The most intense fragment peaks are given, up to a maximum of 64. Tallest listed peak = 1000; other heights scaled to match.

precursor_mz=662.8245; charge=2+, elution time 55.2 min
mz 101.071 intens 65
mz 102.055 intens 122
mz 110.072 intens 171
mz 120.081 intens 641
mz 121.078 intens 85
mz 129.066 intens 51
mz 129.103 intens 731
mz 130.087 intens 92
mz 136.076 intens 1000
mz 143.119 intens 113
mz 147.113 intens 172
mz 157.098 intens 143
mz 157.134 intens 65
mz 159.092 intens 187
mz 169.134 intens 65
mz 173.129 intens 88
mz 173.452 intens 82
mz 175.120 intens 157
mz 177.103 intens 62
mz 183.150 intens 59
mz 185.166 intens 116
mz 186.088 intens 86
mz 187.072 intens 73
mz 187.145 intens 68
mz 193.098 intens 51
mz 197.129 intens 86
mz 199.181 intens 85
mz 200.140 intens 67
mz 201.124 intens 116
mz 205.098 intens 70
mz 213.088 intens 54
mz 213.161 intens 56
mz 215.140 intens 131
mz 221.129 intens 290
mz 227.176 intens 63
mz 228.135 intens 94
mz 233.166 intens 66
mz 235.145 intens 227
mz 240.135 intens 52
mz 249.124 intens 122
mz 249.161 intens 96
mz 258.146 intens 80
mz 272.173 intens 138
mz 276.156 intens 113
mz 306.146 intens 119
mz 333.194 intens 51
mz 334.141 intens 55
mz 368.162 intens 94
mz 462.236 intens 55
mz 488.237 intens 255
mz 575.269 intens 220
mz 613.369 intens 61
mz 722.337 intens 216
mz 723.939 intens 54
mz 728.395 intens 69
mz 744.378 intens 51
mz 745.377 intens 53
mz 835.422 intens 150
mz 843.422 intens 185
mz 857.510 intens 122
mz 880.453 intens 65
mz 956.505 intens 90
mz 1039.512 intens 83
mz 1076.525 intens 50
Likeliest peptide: GVEGFLFSPDEK
Estimated confidence: 99%
Mods: none; Monoisotopic mass: 1323.6347 Da; Intensity explained: 36%; Bond coverage: 8 of 11; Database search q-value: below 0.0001; Measured neutral mass: 1323.634 Da; Residues whose order the peaks leave open: G1-V2, G4-F5, P9-D10
Fragment assignments: [(102.055, "immonium E"), (120.081, "immonium F"), (129.103, "a2"), (130.087, "y1-NH3"), (147.113, "y1"), (157.098, "b2"), (258.146, "a3"), (276.156, "y2"), (334.141, "int EGF"), (488.237, "y4"), (575.269, "y5"), (722.337, "y6"), (835.422, "y7"), (1039.512, "y9")]
Further peaks fit a co-eluting peptide: FGYIDDVIEPR (2+, m/z 662.33): y1 175.120, b2 205.098, y2 272.173, b3 368.162, y5 613.369, y6 728.395, y7 843.422, y8 956.505

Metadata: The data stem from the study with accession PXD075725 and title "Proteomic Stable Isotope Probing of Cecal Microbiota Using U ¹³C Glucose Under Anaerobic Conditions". Sample details: organism: mouse cecal microbiota; treatment: 100% U-13C glucose labelling; medium: deoxygenated M9 medium with 0.3 g/L sodium thioglycolate; setting: anaerobic incubation. Digested with trypsin. The instrument in this experiment was Orbitrap Fusion Lumos; ions were fragmented by HCD.